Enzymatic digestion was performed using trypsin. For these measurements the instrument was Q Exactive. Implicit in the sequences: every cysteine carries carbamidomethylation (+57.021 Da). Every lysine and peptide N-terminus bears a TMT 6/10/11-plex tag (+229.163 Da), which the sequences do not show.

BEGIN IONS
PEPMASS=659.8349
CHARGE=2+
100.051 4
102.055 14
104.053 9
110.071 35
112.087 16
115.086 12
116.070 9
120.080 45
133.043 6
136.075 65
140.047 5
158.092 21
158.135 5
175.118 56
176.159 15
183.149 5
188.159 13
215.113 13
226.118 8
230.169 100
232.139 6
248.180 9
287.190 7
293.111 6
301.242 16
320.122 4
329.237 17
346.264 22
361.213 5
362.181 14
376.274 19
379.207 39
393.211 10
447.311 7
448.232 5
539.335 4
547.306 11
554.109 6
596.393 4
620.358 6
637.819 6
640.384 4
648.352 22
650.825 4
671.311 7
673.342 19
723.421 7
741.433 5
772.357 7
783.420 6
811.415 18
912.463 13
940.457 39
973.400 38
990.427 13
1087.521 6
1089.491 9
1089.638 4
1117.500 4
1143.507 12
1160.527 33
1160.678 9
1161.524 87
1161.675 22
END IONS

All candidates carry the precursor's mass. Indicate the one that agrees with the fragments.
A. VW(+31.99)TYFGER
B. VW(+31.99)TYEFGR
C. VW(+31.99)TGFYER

Candidate B, VW(+31.99)TYEFGR.

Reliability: high, 90%
Interpreted peaks: Imm-E (102.055), Imm-R-NH3 (112.087), Imm-F (120.080), Imm-Y (136.075), y1-NH3 (158.092), y1 (175.118), y2-NH3 (215.113), cleaved tag (230.169), y2 (232.139), int YE (293.111), a1 (301.242), int W(+31.99)T (320.122), b1 (329.237), y3-NH3 (362.181), y3 (379.207), b2 (547.306), a3 (620.358), b3 (648.352), parent-H2O(2+) (650.825), y5 (671.311), y6 (772.357), a4 (783.420), b4 (811.415), a5 (912.463), b5 (940.457), y7-NH3 (973.400), y7 (990.427), b6 (1087.521)